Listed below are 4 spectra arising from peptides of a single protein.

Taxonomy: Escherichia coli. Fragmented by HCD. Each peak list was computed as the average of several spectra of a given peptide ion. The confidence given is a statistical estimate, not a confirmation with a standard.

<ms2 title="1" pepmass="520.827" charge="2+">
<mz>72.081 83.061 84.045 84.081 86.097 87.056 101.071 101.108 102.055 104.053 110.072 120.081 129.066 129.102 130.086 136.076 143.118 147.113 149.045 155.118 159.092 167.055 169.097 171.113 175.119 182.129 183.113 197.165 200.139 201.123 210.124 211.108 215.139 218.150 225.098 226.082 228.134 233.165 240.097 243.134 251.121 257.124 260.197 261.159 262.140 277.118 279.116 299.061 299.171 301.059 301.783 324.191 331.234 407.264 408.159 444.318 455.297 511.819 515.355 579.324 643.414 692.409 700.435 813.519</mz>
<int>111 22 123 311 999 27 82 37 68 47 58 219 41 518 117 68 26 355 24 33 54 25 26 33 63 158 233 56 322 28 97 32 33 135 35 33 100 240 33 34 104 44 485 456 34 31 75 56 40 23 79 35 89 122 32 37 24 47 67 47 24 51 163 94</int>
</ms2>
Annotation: 147.113: y1, 218.150: y2, 331.234: y3, 444.318: y4, 515.355: y5, 643.414: y6, 700.435: y7, 813.519: y8, 407.264: y8^2, 228.134: b2, 129.102: y1-H2O, 130.086: y1-NH3, 201.123: y2-NH3, 210.124: b2-H2O, 211.108: b2-NH3, 324.191: b3-NH3, 579.324: b6-H2O, 692.409: b7-H2O, 101.071: a1, 200.139: a2, 511.819: precursor-H2O^2, 143.118: LG-CO internal, 171.113: LG internal, 257.124: GQA internal, 299.171: LGQ internal, 72.081: Imm-V, 84.045: Imm-Q-NH3, 84.081: Imm-K-NH3, 86.097: Imm-L/I, 101.108: Imm-K
Peptide candidates:
1. QVLGQALLAK (0.99)

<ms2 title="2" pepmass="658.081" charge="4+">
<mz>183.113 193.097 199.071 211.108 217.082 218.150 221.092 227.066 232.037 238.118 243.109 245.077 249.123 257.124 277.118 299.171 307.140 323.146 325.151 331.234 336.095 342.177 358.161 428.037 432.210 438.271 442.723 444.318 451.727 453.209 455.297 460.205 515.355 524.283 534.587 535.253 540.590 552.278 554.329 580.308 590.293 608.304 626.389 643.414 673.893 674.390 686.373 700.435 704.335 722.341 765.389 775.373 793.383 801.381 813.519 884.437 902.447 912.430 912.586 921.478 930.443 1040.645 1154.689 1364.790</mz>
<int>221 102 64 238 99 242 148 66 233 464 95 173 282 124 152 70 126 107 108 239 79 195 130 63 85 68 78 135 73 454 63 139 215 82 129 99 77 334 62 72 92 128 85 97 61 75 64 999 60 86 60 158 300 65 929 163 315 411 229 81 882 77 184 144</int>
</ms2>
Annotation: 218.150: y2, 331.234: y3, 444.318: y4, 515.355: y5, 643.414: y6, 700.435: y7, 813.519: y8, 912.586: y9, 1040.645: y10, 1154.689: y11, 432.210: b11^3, 626.389: y6-NH3, 249.123: b4-NH3^2, 257.124: GQA internal, 299.171: LGQ internal, 323.146: HGGA internal, 342.177: NQV internal, 358.161: EDL internal
Peptide candidates:
1. REDLLHGGAH(+79.97)KT(+79.97)NQVLGQALLAK (0.99)

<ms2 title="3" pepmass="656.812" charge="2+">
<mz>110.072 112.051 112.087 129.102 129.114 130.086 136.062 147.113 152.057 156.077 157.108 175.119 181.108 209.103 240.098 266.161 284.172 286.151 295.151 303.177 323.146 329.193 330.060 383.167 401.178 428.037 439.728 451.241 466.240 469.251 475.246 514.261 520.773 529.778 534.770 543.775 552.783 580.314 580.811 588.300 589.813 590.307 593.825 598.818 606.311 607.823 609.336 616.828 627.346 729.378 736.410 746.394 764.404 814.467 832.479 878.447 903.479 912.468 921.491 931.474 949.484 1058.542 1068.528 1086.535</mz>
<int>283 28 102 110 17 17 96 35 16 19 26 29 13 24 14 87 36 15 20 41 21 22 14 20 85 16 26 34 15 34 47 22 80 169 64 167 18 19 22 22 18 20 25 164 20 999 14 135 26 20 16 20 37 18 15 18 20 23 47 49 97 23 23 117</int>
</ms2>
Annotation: 147.113: y1, 286.151: b2, 401.178: b3, 514.261: b4, 627.346: b5, 764.404: b6, 878.447: b8, 439.728: b8^2, 949.484: b9, 475.246: b9^2, 129.102: y1-H2O, 130.086: y1-NH3, 383.167: b3-H2O, 609.336: b5-H2O, 746.394: b6-H2O, 931.474: b9-H2O, 466.240: b9-H2O^2, 129.114: a1, 736.410: a6, 921.491: a9, 607.823: precursor-H3PO4^2, 323.146: HGGA internal, 110.072: Imm-H, 112.087: Imm-R-NH3
Peptide candidates:
1. REDLLHGGAH(+79.97)K (0.99)

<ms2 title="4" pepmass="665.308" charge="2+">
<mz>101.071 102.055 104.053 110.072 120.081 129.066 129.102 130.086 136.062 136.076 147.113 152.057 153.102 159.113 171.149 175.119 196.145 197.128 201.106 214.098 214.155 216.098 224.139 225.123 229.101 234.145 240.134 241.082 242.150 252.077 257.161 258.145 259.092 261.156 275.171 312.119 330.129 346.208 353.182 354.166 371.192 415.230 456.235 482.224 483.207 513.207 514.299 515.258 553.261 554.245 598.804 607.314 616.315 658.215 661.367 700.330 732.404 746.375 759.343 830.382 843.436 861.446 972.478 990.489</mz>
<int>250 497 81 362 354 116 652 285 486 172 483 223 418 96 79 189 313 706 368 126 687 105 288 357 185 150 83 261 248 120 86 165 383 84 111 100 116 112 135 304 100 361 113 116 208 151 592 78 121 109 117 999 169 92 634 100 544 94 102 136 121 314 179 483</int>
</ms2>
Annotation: 147.113: y1, 275.171: y2, 346.208: y3, 513.207: y4, 759.343: y6, 830.382: y7, 242.150: b2, 371.192: b3, 129.102: y1-H2O, 130.086: y1-NH3, 257.161: y2-H2O, 258.145: y2-NH3, 415.230: y4-H3PO4, 514.299: y5-H3PO4, 661.367: y6-H3PO4, 732.404: y7-H3PO4, 861.446: y8-H3PO4, 990.489: y9-H3PO4, 224.139: b2-H2O, 225.123: b2-NH3, 353.182: b3-H2O, 354.166: b3-NH3, 482.224: b4-H2O, 483.207: b4-NH3, 553.261: b5-H2O, 554.245: b5-NH3, 700.330: b6-H2O, 101.071: a1, 214.155: a2, 616.315: precursor-H3PO4^2, 241.082: EE-H2O internal, 259.092: EE internal, 312.119: EEA-H2O internal, 330.129: EEA internal, 102.055: Imm-E, 120.081: Imm-F
Peptide candidates:
1. QLEEAFVS(+79.97)AQK (0.99)

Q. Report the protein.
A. Tryptophan synthase beta chain (trpB, P0A879).

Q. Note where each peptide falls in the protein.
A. QLEEAFVSAQK (27-37), REDLLHGGAHK (77-87), REDLLHGGAHKTNQVLGQALLAK (77-99), QVLGQALLAK (90-99).

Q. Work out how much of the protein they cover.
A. A total of 34 of 397 residues (9%).